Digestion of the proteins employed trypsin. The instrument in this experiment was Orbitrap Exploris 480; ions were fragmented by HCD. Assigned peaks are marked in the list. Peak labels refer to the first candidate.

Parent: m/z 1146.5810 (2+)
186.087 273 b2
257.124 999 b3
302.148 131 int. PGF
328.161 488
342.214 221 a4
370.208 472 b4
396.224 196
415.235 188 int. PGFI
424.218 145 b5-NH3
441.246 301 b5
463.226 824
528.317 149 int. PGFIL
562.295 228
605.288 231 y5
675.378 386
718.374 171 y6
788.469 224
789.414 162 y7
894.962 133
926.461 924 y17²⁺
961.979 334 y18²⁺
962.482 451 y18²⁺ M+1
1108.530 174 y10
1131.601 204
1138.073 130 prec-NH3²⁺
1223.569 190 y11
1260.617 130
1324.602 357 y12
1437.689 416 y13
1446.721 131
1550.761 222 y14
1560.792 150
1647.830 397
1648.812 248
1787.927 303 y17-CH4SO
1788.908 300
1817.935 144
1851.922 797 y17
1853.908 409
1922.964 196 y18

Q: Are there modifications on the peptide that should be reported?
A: Yes, the peptide bears oxidation on M13.

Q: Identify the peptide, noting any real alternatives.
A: ANAIAPGFILTDM(ox)TAALSDEVR
ID confidence: 0.99
Next best: none

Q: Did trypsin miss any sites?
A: Missed cleavages: none.